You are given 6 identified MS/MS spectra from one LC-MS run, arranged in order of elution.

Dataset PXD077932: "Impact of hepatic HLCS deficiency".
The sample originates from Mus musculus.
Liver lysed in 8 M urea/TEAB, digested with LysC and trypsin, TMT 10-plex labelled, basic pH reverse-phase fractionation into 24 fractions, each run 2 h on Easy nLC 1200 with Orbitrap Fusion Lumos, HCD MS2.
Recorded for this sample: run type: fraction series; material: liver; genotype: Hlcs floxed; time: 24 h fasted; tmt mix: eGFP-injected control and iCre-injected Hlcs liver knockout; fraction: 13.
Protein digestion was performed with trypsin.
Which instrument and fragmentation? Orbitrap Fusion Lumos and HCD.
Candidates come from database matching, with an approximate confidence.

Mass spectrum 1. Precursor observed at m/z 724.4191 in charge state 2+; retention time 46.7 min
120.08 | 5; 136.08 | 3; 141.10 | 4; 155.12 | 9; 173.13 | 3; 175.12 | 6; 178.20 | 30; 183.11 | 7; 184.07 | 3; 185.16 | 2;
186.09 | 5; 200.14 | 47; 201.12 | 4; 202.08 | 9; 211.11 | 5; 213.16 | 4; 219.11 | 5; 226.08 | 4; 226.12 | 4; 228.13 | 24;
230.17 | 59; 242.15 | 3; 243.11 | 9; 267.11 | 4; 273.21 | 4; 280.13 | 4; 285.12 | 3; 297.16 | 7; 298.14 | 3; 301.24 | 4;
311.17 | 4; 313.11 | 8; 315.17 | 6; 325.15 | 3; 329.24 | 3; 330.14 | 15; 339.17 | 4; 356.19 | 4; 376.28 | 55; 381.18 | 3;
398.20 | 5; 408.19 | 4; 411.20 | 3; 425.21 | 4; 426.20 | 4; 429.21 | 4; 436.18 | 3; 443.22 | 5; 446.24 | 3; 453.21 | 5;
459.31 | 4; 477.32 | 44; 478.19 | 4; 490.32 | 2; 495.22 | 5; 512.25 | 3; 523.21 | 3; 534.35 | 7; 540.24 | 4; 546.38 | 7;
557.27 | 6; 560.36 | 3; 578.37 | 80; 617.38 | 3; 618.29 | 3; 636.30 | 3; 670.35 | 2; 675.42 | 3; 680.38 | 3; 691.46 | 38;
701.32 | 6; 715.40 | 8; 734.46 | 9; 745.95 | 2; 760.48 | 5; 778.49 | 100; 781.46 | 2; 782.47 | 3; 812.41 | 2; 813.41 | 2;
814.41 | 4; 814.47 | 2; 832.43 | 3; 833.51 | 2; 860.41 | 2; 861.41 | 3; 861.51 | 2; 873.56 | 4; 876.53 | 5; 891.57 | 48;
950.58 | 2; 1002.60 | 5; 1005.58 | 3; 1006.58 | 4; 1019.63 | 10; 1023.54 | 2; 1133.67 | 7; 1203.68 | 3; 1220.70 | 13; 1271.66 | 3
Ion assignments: y1 +K[+229.1629] (376.28) | y2 +T (477.32) | y3 +T (578.37) | y4 +I (691.46) | y5 +S (778.49) | y6 +L (891.57) | y7 +Q (1019.63) | y8 +N (1133.67) | y9 +S (1220.70) | b2 +NI (228.13) | b3 +S (315.17) | b4 +N (429.21) | b5 +Q (557.27) | b6 +L (670.35) | y2-H2O (459.31) | y3-H2O (560.36) | y5-H2O (760.48) | y6-H2O (873.56) | y7-NH3 (1002.60) | y9-NH3 (1203.68) | b2-NH3 (211.11) | b3-H2O (297.16) | b3-NH3 (298.14) | b4-H2O (411.20) | b5-NH3 (540.24) | a2 (200.14) | IS-CO internal (173.13) | IS-H2O internal (183.11) | SN-H2O internal (184.07) | IS internal (201.12) | SN internal (202.08) | QL internal (242.15) | NQ internal (243.11) | SNQ internal (330.14) | NQL internal (356.19) | ISNQ internal (443.22) | cleaved tag (230.17)
Possible peptides: {"NISNQLSITTK[+229.1629]": 0.99}

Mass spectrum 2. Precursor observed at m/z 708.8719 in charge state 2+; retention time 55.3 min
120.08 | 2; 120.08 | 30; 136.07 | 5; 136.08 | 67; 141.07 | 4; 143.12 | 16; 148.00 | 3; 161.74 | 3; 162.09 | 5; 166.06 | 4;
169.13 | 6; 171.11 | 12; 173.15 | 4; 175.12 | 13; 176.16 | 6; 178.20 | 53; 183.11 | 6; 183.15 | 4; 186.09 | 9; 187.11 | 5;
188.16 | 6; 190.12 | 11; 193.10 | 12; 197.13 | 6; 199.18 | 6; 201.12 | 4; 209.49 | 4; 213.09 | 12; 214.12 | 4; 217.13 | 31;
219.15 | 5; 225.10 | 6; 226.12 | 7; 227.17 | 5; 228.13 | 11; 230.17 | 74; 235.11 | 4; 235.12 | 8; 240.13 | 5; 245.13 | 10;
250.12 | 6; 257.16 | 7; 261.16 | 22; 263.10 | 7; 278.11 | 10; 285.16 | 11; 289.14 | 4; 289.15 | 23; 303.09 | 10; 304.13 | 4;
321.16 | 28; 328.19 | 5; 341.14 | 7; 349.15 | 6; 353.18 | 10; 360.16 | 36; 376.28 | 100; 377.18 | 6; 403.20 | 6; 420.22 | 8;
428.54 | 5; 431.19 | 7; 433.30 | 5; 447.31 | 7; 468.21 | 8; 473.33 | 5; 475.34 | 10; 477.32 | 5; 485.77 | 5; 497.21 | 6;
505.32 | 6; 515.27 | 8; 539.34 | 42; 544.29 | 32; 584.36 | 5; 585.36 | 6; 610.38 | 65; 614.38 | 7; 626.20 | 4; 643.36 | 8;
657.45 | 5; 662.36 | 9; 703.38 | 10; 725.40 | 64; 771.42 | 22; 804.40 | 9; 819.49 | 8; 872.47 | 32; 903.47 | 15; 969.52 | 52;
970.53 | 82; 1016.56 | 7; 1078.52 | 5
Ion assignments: y1 +K[+229.1629] (376.28) | y2 +Y (539.34) | y3 +A (610.38) | y4 +D (725.40) | y5 +F (872.47) | y6 +P (969.52) | b2 +VA (171.11) | b3 +G (228.13) | b4 +G (285.16) | a2 (143.12) | a4 (257.16) | AGG internal (186.09) | GGY internal (278.11) | AGGY internal (349.15) | PFD internal (360.16) | PFDA internal (431.19) | immonium F (120.08) | immonium Y (136.08) | cleaved tag (230.17)
Possible peptides: {"VAGGYPFDAYK[+229.1629]": 0.99}

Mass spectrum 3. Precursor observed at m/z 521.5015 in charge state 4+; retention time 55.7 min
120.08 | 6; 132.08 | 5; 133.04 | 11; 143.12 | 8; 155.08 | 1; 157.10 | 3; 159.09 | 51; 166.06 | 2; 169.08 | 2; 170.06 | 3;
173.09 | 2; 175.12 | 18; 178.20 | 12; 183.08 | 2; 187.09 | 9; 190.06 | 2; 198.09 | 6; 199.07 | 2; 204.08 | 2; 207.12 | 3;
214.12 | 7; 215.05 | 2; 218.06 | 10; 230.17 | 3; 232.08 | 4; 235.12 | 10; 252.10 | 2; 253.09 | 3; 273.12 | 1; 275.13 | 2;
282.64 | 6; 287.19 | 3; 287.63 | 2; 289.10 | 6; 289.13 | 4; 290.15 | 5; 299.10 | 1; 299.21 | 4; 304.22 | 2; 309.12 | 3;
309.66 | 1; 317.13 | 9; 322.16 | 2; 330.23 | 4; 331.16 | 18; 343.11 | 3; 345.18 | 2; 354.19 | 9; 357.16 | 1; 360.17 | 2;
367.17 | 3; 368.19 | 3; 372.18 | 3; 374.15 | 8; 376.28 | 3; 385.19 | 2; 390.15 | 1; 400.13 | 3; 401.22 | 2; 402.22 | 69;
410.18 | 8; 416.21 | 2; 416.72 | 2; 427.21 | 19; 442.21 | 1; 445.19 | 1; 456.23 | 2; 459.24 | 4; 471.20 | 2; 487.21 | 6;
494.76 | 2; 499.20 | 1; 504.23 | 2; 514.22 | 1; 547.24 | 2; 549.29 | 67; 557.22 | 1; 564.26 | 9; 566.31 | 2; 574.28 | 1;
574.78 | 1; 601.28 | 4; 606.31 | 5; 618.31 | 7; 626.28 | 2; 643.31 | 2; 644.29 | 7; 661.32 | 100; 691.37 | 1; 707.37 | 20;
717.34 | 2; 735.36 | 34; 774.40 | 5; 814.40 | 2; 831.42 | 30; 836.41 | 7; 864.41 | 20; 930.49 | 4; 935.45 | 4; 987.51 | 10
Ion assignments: y1 +R (175.12) | y2 +D (290.15) | y3 +H (427.21) | y4 +H (564.26) | y4++ (282.64) | y5 +P (661.32) | y5++ (331.16) | y6 +I (774.40) | y7 +G (831.42) | y7++ (416.21) | y8 +V (930.49) | y9 +G (987.51) | y10++ +C[+57.0215] (574.28) | b1 +[+229.1629]-G (287.19) | b2 +D (402.22) | b3 +F (549.29) | b4 +W (735.36) | b5 +E (864.41) | b6 +A (935.45) | y2-NH3 (273.12) | y3-NH3 (410.18) | y4-NH3 (547.24) | y5-H2O (643.31) | y5-NH3 (644.29) | y5-H2O++ (322.16) | y7-NH3 (814.40) | y11-NH3++ (601.28) | a4 (707.37) | a5 (836.41) | GV internal (157.10) | C[+57.0215]G-CO internal (190.06) | AC[+57.0215]-CO internal (204.08) | PH-CO internal (207.12) | GVG internal (214.12) | C[+57.0215]G internal (218.06) | AC[+57.0215] internal (232.08) | PH internal (235.12) | HD internal (253.09) | HH internal (275.13) | AC[+57.0215]G internal (289.10) | C[+57.0215]GV internal (317.13) | PHH internal (372.18) | C[+57.0215]GVG internal (374.15) | HHD internal (390.15) | PHHD internal (487.21) | immonium F (120.08) | immonium C(cam) (133.04) | immonium W (159.09) | cleaved tag (230.17) | y7++ 13C (416.72) | y10++ 13C (574.78)
Possible peptides: {"[+229.1629]-GDFWEAC[+57.0215]GVGIPHHDR selected as M+1": 0.99}

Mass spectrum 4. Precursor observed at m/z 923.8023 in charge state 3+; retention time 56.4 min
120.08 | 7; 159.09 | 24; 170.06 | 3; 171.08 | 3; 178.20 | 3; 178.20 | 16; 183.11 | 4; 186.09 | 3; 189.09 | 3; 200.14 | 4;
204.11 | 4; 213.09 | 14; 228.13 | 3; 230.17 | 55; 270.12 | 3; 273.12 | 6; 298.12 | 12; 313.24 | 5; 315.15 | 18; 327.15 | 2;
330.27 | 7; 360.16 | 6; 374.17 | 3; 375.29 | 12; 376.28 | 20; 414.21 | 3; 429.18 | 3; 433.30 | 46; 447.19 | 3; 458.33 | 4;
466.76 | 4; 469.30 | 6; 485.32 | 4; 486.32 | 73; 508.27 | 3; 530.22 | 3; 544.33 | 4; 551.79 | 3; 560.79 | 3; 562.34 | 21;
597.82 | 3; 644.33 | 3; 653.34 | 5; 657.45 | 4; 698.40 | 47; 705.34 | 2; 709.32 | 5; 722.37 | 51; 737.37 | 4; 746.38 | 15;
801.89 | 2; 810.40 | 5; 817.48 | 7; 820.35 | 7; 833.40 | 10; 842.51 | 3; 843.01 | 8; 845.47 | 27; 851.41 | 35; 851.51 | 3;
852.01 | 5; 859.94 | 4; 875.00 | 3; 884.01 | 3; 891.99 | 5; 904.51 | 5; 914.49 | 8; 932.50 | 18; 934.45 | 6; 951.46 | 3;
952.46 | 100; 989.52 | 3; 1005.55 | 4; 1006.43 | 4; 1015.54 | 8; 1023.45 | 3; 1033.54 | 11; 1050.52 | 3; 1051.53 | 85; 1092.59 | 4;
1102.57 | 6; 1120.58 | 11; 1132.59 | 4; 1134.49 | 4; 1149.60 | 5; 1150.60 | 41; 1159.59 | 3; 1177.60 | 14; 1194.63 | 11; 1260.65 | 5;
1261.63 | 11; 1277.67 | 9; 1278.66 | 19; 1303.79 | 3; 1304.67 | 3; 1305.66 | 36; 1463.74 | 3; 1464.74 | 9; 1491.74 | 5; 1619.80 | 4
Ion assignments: y1 +K[+229.1629] (376.28) | y2 +G (433.30) | y3 +E (562.34) | y4 +C[+57.0215] (722.37) | y5 +E (851.41) | y6 +T (952.46) | y7 +V (1051.53) | y8 +V (1150.60) | y9 +Q (1278.66) | y10 +W (1464.74) | b2 +K[+229.1629]Q (486.32) | b4 +PD (698.40) | b5 +F (845.47) | b6 +S (932.50) | b6++ (466.76) | b7 +T (1033.54) | b8 +S (1120.58) | b8++ (560.79) | b9 +G (1177.60) | b10 +Q (1305.66) | b10++ (653.34) | b11 +W (1491.74) | b11++ (746.38) | b12 +Q (1619.80) | b12++ (810.40) | b13++ +V (859.94) | y3-H2O (544.33) | y4-NH3 (705.34) | y5-H2O (833.40) | y6-H2O (934.45) | y8-H2O (1132.59) | y9-H2O (1260.65) | y9-NH3 (1261.63) | b2-NH3 (469.30) | b6-H2O (914.49) | b7-H2O (1015.54) | b7-H2O++ (508.27) | b8-H2O (1102.57) | b8-H2O++ (551.79) | b9-H2O (1159.59) | b10-H2O++ (644.33) | b11-H2O++ (737.37) | b12-NH3++ (801.89) | a1 (330.27) | a2 (458.33) | a5 (817.48) | a6 (904.51) | a7 (1005.55) | a8 (1092.59) | a10 (1277.67) | a11 (1463.74) | ST-H2O internal (171.08) | GQ internal (186.09) | ST internal (189.09) | QV-CO internal (200.14) | PD internal (213.09) | QV internal (228.13) | SGQ internal (273.12) | QW internal (315.15) | PDF internal (360.16) | TSGQ internal (374.17) | WQV internal (414.21) | PDFS internal (447.19) | immonium F (120.08) | immonium W (159.09) | cleaved tag (230.17)
Possible peptides: {"K[+229.1629]QPDFSTSGQWQVVTEC[+57.0215]EGK[+229.1629]": 0.99}

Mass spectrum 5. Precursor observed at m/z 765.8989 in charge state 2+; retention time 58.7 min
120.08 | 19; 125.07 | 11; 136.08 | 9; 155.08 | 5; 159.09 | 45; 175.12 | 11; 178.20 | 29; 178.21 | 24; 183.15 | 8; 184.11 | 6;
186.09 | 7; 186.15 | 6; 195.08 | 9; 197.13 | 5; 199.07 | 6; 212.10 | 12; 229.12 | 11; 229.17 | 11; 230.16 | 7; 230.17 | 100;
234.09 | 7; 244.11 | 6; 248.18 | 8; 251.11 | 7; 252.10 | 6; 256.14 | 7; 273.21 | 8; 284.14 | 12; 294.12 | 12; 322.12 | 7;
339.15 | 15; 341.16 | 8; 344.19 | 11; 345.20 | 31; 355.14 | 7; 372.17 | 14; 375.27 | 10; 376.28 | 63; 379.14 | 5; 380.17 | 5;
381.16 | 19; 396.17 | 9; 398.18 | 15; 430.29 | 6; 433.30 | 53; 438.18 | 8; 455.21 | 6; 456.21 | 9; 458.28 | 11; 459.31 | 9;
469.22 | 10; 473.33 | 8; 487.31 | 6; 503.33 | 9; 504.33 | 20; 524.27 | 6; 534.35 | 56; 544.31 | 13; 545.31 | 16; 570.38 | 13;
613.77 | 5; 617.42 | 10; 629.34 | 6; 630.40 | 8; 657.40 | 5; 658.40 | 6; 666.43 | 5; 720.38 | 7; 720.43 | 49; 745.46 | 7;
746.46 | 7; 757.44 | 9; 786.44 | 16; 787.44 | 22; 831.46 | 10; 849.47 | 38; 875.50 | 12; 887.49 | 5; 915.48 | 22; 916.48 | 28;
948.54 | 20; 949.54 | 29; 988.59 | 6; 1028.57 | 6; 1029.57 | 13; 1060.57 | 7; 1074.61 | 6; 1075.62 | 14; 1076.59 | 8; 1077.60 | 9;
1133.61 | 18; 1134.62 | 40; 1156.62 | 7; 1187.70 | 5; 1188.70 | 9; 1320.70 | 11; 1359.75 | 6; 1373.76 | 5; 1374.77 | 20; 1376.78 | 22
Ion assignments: y1 +K[+229.1629] (376.28) | y2 +G (433.30) | y3 +T (534.35) | y4 +W (720.43) | y5 +E (849.47) | y6 +V (948.54) | y7 +Q (1076.59) | y8 +G (1133.61) | b2 +NP (212.10) | b3 +W (398.18) | b4 +G (455.21) | y5-H2O (831.46) | b2-NH3 (195.08) | b3-H2O (380.17) | b3-NH3 (381.16) | b4-NH3 (438.18) | a2 (184.11) | PWG internal (341.16) | WGQ internal (372.17) | PWGQ internal (469.22) | immonium W (159.09) | cleaved tag (230.17) | y7 13C (1077.60)
Possible peptides: {"NPWGQVEWTGK[+229.1629]": 0.99}

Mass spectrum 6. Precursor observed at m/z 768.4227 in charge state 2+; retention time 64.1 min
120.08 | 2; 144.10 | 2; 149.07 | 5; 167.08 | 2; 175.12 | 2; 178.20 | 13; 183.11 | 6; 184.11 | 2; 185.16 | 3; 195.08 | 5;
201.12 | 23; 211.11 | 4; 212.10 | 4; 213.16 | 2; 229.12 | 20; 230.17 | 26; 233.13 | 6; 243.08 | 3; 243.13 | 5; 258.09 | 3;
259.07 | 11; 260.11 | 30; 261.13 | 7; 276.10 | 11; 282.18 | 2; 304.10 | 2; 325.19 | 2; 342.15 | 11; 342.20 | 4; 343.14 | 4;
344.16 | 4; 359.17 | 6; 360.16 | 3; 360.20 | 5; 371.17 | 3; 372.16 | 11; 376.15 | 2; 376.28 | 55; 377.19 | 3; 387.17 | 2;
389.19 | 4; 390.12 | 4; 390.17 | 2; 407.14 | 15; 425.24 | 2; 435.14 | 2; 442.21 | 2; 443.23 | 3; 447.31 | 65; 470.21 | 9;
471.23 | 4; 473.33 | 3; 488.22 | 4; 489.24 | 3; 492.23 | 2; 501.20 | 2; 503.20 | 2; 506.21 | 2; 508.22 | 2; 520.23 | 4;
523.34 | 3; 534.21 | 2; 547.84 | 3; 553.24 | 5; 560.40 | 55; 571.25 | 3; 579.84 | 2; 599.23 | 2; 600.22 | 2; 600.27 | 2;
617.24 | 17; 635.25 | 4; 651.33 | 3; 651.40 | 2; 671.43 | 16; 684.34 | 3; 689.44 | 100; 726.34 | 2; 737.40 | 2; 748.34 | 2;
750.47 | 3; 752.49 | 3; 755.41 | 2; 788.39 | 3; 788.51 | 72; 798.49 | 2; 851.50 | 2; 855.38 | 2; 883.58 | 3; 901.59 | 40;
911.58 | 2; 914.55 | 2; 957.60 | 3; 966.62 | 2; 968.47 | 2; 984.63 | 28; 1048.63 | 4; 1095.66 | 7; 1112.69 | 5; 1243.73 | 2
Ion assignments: y1 +K[+229.1629] (376.28) | y2 +A (447.31) | y3 +L (560.40) | y4 +E (689.44) | y5 +V (788.51) | y6 +L (901.59) | y7 +M[+15.9949] (1048.63) | b2 +EV (229.12) | b3 +M (360.16) | b4 +Q (488.22) | b5 +M[+15.9949] (635.25) | b6 +L (748.34) | y4-H2O (671.43) | y6-H2O (883.58) | y7-CH4SO (984.63) | y8-CH4SO (1112.69) | y8-H2O++ (579.84) | y9-CH4SO (1243.73) | b2-H2O (211.11) | b3-H2O (342.15) | b4-H2O (470.21) | b5-CH4SO (571.25) | b5-H2O (617.24) | b6-CH4SO (684.34) | a2 (201.12) | LV-CO internal (185.16) | LV internal (213.16) | M[+15.9949]L-CO internal (233.13) | EL internal (243.13) | MQ internal (260.11) | M[+15.9949]L internal (261.13) | QM[+15.9949] internal (276.10) | LVE internal (342.20) | VMQ internal (359.17) | M[+15.9949]LV internal (360.20) | QM[+15.9949]L internal (389.19) | MQM[+15.9949] internal (407.14) | M[+15.9949]LVE internal (489.24) | VMQM[+15.9949] internal (506.21) | MQM[+15.9949]L internal (520.23) | cleaved tag (230.17)
Possible peptides: {"EVMQM[+15.9949]LVELAK[+229.1629]": 0.99}